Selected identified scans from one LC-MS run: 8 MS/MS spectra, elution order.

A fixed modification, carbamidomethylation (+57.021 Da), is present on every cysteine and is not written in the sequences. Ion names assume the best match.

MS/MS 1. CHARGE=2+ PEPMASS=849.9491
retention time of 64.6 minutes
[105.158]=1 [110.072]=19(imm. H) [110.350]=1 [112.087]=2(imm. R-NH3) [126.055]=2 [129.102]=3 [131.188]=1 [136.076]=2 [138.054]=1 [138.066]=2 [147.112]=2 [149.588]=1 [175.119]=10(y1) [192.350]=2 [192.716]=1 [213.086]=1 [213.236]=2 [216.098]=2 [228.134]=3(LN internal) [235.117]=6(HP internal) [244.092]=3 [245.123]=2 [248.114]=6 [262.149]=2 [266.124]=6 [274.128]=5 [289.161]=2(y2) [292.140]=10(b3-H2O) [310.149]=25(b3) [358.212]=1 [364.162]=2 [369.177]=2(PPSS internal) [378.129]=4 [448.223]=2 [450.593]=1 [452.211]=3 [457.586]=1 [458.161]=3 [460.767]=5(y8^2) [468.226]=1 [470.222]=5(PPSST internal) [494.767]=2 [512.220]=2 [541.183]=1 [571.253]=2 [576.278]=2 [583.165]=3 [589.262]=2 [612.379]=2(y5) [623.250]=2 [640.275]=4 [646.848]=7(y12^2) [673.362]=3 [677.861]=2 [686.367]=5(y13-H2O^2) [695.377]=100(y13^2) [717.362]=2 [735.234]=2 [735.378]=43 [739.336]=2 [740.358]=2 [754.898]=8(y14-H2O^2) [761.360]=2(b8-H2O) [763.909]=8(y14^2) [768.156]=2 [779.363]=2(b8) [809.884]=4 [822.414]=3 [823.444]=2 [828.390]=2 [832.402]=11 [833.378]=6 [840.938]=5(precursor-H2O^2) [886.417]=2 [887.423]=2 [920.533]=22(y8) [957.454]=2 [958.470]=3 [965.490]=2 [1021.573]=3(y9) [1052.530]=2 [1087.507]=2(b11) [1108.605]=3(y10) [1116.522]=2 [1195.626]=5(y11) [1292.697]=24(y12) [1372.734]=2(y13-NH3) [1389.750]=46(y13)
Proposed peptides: {"ATHPPSSTPPNPLLNR": "very high"}
Theoretical neutral mass: 1697.8849 Da; Explained intensity: 64%; Organism: Mus musculus; Observed mass: 1697.884 Da

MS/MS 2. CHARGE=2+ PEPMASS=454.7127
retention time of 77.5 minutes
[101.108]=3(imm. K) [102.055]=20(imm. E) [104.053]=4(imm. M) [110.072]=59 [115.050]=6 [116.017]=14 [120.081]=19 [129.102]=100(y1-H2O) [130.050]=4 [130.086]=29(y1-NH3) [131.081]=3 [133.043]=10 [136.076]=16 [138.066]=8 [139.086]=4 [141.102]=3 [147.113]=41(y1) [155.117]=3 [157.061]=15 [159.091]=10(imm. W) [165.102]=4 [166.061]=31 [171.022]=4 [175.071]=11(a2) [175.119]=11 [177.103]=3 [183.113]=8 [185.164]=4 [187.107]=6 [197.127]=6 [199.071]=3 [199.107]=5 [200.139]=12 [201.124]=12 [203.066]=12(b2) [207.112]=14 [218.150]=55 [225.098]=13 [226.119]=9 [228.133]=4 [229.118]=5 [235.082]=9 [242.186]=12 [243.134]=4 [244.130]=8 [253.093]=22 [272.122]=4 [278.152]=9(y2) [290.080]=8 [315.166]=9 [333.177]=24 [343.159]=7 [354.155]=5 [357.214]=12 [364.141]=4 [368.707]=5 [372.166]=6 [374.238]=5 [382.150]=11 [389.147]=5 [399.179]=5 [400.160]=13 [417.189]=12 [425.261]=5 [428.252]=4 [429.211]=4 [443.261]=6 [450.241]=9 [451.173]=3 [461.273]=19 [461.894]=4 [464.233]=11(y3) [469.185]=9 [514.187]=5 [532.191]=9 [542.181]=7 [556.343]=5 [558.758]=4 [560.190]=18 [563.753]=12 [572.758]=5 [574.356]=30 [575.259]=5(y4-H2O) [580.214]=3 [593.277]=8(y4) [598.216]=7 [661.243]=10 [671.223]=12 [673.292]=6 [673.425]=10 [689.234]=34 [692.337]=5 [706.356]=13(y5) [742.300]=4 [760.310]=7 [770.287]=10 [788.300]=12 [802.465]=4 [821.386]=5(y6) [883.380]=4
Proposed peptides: {"SDLEWMK": "high"}
Theoretical neutral mass: 907.4110 Da; Explained intensity: 25%; Organism: Mus musculus; Observed mass: 907.411 Da

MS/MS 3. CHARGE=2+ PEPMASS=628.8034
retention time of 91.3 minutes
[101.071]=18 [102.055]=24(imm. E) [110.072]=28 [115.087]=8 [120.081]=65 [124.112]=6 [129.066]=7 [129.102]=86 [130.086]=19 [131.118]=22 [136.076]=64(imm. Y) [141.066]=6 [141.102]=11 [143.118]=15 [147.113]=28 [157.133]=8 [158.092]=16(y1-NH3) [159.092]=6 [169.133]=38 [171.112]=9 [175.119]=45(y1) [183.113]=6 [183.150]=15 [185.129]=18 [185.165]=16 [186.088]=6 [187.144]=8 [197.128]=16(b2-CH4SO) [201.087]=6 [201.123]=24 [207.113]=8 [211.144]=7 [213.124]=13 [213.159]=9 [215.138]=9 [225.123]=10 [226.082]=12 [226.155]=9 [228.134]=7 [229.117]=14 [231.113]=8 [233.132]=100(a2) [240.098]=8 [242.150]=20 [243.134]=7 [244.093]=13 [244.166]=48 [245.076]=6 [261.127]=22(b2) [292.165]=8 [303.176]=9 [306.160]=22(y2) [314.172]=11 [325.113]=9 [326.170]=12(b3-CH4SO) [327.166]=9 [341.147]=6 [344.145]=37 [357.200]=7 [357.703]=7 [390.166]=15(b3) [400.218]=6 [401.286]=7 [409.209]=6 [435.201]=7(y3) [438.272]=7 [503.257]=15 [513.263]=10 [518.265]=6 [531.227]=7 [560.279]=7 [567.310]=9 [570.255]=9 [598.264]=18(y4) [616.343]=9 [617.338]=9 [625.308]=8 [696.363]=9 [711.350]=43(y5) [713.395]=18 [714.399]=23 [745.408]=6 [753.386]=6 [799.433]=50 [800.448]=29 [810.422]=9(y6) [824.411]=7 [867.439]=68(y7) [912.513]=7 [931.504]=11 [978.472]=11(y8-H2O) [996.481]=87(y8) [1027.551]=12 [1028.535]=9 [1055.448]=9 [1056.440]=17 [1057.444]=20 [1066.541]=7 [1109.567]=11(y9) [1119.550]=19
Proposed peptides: {"M[Oxidation]IEGVLYEMR": "very high"}
Theoretical neutral mass: 1255.5941 Da; Explained intensity: 34%; Organism: Mus musculus; Observed mass: 1255.592 Da
Apparently also in the isolation window: AYTGREFDDLPLAEQR (3+), giving y2 = 303.176, y4 = 503.257, y5 = 616.343, y6 = 713.395, b9 = 1055.448

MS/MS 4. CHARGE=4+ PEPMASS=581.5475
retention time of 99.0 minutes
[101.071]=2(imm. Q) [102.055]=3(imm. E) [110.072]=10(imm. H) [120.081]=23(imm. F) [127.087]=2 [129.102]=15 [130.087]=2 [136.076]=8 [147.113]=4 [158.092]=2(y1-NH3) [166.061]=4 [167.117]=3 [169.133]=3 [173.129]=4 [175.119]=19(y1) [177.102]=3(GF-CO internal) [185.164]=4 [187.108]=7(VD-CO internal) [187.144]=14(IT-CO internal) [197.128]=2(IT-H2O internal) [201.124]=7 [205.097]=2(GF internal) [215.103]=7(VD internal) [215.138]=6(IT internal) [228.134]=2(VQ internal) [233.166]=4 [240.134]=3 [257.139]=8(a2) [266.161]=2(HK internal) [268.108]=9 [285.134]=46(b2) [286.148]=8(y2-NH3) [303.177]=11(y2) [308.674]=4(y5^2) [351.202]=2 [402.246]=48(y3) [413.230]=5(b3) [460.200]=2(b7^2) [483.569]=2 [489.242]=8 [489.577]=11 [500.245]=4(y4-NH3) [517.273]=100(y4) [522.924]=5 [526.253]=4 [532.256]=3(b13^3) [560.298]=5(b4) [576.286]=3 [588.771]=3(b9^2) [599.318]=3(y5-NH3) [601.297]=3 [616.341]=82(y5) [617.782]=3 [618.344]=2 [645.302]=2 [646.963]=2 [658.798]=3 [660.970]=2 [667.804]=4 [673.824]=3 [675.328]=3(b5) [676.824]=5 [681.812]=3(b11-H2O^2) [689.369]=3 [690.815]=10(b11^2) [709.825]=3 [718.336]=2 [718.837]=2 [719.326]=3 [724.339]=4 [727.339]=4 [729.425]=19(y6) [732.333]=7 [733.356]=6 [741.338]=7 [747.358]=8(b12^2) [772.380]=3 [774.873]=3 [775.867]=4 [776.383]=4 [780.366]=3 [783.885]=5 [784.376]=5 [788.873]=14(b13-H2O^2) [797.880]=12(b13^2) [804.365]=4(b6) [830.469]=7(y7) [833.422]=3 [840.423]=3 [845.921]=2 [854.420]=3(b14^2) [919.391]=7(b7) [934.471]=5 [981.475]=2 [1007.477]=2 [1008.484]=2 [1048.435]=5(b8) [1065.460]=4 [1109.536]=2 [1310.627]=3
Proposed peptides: {"FHKFDEDEKGFITIVDVQR": "very high"}
Theoretical neutral mass: 2322.1644 Da; Explained intensity: 70%; Organism: Mus musculus; Observed mass: 2322.161 Da

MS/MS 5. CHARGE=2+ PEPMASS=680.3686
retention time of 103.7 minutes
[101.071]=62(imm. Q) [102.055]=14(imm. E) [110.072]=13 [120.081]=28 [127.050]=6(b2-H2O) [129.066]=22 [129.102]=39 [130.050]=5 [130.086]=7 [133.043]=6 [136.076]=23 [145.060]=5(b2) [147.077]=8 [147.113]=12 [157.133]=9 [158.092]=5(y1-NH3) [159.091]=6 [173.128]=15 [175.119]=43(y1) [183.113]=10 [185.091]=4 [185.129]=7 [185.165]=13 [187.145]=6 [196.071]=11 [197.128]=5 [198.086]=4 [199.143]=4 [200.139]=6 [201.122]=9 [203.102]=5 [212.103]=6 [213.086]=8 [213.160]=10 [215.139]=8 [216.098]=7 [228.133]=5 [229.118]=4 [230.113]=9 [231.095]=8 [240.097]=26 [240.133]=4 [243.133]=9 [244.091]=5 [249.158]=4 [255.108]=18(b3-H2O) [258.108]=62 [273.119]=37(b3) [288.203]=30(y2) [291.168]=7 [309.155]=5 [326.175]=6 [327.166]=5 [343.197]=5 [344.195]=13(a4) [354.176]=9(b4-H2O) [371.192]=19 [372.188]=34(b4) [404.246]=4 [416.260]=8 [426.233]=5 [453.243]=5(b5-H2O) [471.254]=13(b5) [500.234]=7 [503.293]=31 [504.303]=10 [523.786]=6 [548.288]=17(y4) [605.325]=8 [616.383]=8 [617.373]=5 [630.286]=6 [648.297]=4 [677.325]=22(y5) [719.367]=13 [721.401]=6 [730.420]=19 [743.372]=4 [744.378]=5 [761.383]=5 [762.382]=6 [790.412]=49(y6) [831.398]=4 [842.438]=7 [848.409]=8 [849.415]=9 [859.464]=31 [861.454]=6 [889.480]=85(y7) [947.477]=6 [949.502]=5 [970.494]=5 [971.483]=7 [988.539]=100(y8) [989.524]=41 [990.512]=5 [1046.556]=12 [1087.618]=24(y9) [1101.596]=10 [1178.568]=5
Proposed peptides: {"GSQVVVIEMELR": "very high"}
Theoretical neutral mass: 1358.7228 Da; Explained intensity: 42%; Organism: Mus musculus; Observed mass: 1358.723 Da
Apparently also in the isolation window: EKGADFLVTEVENGGSLGSK (3+), giving y1 = 147.113, y3 = 291.168, y4 = 404.246, y7 = 605.325, b6 = 648.297, y8 = 719.367, b7 = 761.383, y9 = 848.409, y10 = 947.477

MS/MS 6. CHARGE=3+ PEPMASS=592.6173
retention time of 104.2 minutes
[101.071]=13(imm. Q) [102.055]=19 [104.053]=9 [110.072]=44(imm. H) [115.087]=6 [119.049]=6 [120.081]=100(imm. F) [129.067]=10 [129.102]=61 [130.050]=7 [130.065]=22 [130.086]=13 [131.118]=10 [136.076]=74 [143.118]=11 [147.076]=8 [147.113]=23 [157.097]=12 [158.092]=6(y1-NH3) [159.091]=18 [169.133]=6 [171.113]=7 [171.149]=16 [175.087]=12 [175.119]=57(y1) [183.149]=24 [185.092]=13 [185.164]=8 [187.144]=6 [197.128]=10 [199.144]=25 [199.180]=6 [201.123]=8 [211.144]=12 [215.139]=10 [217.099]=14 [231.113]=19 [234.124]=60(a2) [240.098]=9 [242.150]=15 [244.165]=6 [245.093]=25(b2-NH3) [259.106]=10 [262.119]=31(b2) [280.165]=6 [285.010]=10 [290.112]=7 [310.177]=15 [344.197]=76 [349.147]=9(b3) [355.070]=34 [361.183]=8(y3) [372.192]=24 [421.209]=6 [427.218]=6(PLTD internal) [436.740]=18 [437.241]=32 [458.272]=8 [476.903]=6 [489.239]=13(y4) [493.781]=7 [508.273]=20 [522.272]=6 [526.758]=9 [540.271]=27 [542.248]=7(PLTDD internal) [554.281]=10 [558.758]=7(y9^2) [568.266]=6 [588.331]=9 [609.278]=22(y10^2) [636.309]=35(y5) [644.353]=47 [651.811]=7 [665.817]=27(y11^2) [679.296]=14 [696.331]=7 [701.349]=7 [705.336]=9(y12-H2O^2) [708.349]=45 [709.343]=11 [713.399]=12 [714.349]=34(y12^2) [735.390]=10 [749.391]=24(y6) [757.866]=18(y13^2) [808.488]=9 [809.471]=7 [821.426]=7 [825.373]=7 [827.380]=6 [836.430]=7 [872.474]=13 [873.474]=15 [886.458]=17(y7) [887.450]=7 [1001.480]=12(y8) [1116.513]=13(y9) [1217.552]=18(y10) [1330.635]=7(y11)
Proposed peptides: {"NFSPLTDDHLFQADR": "very high"}
Theoretical neutral mass: 1774.8275 Da; Explained intensity: 36%; Organism: Mus musculus; Observed mass: 1774.830 Da

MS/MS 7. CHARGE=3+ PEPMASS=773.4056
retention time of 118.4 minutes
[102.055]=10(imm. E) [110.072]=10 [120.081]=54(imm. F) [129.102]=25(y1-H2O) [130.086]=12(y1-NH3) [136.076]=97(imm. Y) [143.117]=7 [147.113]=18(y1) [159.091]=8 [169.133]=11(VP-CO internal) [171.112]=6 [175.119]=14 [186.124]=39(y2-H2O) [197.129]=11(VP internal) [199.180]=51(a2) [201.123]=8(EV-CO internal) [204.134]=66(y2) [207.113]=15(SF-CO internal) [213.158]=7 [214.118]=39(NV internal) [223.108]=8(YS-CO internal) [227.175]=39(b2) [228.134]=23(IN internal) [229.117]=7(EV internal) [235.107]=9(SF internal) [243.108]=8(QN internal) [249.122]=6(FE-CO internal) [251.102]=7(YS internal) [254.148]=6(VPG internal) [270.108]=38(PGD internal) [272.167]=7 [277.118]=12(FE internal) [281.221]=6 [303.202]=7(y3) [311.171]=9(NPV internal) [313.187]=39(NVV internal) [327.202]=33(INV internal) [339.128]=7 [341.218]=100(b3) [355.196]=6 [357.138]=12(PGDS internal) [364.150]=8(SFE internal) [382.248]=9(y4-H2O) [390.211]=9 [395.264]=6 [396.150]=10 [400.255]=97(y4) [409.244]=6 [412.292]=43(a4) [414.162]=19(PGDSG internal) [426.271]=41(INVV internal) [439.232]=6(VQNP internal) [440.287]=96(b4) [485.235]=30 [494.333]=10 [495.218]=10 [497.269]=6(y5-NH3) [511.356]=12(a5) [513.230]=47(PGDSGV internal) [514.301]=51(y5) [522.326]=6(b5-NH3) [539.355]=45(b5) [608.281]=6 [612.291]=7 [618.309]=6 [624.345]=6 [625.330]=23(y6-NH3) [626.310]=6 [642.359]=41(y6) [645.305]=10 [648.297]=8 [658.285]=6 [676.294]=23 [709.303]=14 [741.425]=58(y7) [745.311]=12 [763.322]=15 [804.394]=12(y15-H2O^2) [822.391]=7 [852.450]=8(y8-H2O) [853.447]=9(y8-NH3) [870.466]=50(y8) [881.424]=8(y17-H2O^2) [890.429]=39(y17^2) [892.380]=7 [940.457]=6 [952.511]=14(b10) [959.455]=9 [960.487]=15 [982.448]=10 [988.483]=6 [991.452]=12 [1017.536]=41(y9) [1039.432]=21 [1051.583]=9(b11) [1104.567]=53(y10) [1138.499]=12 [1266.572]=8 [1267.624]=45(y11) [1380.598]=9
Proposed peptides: {"IINVVPGDSGVYSFEVQNPVGK": "very high"}
Theoretical neutral mass: 2317.1954 Da; Explained intensity: 81%; Organism: Mus musculus; Observed mass: 2317.195 Da

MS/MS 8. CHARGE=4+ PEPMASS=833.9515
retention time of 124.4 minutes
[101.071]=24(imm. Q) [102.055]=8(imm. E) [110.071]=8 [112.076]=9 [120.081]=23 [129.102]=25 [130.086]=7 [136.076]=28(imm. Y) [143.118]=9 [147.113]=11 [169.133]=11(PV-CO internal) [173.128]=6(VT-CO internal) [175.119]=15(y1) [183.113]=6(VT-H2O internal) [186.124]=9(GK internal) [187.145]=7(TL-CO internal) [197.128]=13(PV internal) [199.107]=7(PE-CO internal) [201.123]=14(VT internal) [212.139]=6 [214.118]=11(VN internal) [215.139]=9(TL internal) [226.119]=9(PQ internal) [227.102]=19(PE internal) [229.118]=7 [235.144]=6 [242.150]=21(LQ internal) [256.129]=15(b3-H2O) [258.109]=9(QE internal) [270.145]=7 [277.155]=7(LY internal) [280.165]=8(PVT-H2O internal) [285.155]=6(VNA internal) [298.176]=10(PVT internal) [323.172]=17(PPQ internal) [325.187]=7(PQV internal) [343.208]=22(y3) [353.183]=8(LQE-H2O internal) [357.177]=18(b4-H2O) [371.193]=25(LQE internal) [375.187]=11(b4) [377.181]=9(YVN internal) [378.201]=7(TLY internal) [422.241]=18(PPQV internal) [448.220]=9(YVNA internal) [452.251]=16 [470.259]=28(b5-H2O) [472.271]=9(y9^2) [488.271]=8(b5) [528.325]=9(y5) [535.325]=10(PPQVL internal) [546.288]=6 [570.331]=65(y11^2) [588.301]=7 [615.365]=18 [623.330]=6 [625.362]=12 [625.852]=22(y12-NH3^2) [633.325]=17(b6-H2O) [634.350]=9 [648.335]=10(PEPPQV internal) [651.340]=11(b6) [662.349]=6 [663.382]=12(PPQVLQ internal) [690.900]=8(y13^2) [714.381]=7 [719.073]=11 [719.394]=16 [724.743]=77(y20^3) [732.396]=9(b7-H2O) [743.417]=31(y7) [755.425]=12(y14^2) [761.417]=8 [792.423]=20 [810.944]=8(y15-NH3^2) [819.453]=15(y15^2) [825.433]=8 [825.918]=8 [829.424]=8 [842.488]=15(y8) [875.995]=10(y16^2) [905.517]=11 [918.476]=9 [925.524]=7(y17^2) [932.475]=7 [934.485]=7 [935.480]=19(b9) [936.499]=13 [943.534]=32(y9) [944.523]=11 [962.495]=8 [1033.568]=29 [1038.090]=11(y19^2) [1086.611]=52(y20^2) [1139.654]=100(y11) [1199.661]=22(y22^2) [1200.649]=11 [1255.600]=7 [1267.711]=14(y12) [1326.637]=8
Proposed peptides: {"SSVTLYVNAPEPPQVLQELQPVTVQSGKPAR": "very high"}
Theoretical neutral mass: 3331.7776 Da; Explained intensity: 72%; Organism: Mus musculus; Observed mass: 3331.777 Da

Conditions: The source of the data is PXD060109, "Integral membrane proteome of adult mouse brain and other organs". The sample was taken from Mus musculus. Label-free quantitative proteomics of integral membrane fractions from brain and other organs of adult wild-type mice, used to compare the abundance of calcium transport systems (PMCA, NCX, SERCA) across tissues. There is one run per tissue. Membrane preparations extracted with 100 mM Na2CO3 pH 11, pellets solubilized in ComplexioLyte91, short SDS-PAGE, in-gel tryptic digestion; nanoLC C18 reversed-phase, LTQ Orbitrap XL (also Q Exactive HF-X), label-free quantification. Recorded for this sample: genotype: wild type; material: skeletal muscle; extract: integral membrane fraction (carbonate-extracted); time: adult. The proteins were cleaved with trypsin.